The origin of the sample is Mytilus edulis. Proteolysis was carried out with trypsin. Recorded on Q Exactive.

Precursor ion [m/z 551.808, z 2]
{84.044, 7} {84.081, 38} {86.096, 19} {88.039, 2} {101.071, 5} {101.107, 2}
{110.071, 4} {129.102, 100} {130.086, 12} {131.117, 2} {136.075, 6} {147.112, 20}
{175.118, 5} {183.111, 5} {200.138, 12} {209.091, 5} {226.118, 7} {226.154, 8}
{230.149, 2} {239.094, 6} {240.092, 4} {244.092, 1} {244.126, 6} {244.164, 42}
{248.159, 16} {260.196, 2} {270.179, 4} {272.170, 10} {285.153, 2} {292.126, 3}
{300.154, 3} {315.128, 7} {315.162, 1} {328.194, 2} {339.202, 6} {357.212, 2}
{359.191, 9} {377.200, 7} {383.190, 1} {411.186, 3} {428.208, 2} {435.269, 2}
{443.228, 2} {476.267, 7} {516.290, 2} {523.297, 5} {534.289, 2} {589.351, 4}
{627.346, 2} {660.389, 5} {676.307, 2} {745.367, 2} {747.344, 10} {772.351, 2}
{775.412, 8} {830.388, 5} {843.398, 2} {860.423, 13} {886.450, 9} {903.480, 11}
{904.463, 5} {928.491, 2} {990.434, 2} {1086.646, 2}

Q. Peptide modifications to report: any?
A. No, nothing to report.

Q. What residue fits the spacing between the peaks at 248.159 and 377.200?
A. Between the peaks lies a gap of 129.041, matching glutamate (E), for which the residue mass is 129.043.

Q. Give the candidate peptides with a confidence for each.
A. AKQDAIVETK
Assignment confidence: 99%
Runners-up: none found

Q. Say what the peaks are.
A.
129.102 → y1-18
84.081 → imm. K-17
147.112 → y1
86.096 → imm. L/I
248.159 → y2
200.138 → b2
130.086 → y1-17
903.480 → y8
359.191 → y3-18
886.450 → y8-17
775.412 → y7
315.128 → int(QDA)
476.267 → y4
84.044 → imm. E-18
377.200 → y3
101.071 → imm. Q
183.111 → b2-17
660.389 → y6
589.351 → y5
300.154 → int(DAI)
101.107 → imm. K
328.194 → b3
443.228 → b4
428.208 → int(QDAI)
230.149 → y2-18
516.290 → y9(2+)
627.346 → b6
88.039 → imm. D